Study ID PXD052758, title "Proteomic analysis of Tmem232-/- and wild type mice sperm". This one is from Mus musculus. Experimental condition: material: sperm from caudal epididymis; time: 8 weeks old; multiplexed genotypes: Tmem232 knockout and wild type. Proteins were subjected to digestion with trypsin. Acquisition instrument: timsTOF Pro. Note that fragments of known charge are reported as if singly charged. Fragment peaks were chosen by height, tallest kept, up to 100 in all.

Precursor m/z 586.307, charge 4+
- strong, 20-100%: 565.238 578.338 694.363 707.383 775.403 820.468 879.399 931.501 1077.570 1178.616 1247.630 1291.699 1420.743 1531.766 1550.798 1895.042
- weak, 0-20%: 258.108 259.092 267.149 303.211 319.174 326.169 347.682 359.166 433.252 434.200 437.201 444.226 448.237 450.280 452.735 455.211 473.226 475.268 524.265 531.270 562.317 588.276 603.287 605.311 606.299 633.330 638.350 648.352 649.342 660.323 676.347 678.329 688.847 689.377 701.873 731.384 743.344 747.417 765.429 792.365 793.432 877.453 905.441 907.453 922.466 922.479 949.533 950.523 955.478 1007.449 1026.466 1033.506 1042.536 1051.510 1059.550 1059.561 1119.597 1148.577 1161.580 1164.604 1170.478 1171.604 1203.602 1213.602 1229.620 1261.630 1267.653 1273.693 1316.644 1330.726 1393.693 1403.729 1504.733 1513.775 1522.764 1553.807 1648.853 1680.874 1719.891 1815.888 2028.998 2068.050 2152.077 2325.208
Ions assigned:
258.11 → EQ internal
259.09 → EE internal
303.21 → y2
347.68 → b6^2
433.25 → y3-NH3
450.28 → y3
452.74 → b8-H2O^2
473.23 → EELT internal
578.34 → y4
605.31 → b5-H2O
606.30 → b5-NH3
633.33 → b11^2
676.35 → b6-H2O
688.85 → b12-H2O^2
689.38 → y5-H2O
694.36 → b6
701.87 → y11-H2O^2
707.38 → y5
775.40 → y12^2
793.43 → b7
820.47 → y6
905.44 → b8-NH3
922.48 → b8
931.50 → y7-NH3
1033.51 → b9-H2O
1051.51 → b9
1059.56 → y8-H2O
1077.57 → y8
1161.58 → y9-NH3
1164.60 → b10
1171.60 → precursor^2
1178.62 → y9
1247.63 → b11-H2O
1273.69 → y10-H2O
1291.70 → y10
1403.73 → y11-NH3
1420.74 → y11
1504.73 → b13-H2O
1522.76 → b13
1531.77 → y12-H2O
1648.85 → y13
1719.89 → y14
2068.05 → y17-H2O
Putative peptide: QKHTQAVEELTEQLEQFKR
Estimated probability: 99%
Modified residues: none | Formula: C101H164N30O34 | Intensity explained: 62% | Bond coverage: 12 of 18 | Protein: Myosin-11 (Myh11, O08638) | Residues: 1199-1217 | Taxon: Mus musculus | Measured neutral mass: 2341.199 Da | Residues the ladder does not order: Q1-Q5, E12-Q13, K18-R19